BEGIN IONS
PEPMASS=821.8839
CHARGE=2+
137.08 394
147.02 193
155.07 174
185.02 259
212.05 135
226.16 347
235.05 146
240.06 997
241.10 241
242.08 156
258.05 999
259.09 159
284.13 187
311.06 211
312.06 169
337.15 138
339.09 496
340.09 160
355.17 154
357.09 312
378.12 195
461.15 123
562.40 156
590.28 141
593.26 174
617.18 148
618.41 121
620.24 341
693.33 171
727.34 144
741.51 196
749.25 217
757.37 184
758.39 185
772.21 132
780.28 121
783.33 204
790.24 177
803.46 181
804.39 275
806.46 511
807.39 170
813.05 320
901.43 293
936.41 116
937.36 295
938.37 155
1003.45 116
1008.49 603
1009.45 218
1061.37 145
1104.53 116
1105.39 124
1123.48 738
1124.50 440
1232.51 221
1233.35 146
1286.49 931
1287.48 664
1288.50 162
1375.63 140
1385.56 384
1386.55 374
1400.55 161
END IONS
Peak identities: 155.07 = y1 +K(+8); 226.16 = y2 +A; 355.17 = y3 +E; 620.24 = y5 +K(+8)E; 749.25 = y6 +E; 806.46 = y7 +G; 937.36 = y8 +M; 1008.49 = y9 +A; 1123.48 = y10 +D; 562.40 = y10(2+); 1286.49 = y11 +Y; 1385.56 = y12 +V; 693.33 = y12(2+); 757.37 = y13(2+) +Q; 258.05 = b2 +EQ; 357.09 = b3 +V; 1288.50 = b11; 137.08 = y1-H2O; 337.15 = y3-H2O; 240.06 = b2-H2O; 339.09 = b3-H2O; 617.18 = b5-H2O; 1400.55 = b12-NH3; 813.05 = parent-H2O(2+); 807.39 = y7 isotope; 938.37 = y8 isotope; 1009.45 = y9 isotope; 1124.50 = y10 isotope; 1287.48 = y11 isotope; 1386.55 = y12 isotope
Call: EQVYDAMGEK(+8)EEAK(+8) (99%)
Chemical formula: C56[13C]12H107N13[15N]4O27S
Mass error: +0.3 ppm
Bond coverage: 12 of 13
Precursor neutral mass: 1641.753 Da

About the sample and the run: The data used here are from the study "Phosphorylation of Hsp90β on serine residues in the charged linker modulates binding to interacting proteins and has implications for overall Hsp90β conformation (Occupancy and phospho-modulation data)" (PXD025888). organism=Homo sapiens. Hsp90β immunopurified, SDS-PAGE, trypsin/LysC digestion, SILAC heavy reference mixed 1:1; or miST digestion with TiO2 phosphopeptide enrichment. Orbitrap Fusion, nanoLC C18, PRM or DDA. Instrument: Orbitrap Fusion. Fragment tolerance: 0.5 m/z.